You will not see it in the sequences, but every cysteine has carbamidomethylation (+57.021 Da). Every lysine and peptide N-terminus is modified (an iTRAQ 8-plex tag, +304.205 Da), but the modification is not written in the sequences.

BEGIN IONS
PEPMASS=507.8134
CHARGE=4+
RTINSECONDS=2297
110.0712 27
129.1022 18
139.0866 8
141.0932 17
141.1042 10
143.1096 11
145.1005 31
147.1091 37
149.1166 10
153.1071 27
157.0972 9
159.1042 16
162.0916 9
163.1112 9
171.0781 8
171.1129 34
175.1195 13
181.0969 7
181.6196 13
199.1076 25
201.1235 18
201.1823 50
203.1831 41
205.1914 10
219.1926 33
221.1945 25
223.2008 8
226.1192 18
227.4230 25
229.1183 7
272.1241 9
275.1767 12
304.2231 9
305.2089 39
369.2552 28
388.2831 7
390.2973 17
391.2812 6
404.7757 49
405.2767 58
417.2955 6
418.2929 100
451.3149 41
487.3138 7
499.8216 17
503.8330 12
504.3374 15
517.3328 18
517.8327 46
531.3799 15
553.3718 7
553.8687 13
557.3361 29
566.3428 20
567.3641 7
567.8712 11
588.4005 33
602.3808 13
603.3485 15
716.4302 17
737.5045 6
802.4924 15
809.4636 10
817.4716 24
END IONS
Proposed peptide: IIGVDIN(deam)KDK, 0.98
PTMs: deamidation on N7; Theoretical neutral mass: 2027.2395 Da; Mass error: -7.4 ppm; Share of listed intensity explained: 26%; Cleavages seen: 8 of 9; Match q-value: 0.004; Measured neutral mass: 2027.224 Da
What each peak is: internal GVD = 272.1241 | tag ion = 305.2089 | a1 = 390.2973 | b1 = 418.2929 | y1 = 451.3149 | y3++ = 499.8216 | b2 = 531.3799 | y4++ = 557.3361 | y2 = 566.3428 | b3 = 588.4005 | b5 = 802.4924

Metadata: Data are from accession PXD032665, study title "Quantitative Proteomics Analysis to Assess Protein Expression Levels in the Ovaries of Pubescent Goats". Organism: Capra hircus. Sample details: strain: Anhui white goat; material: ovary; itraq mix: prepubertal and pubertal ovaries. Proteolysis was carried out with trypsin. MS/MS acquired on Q Exactive HF.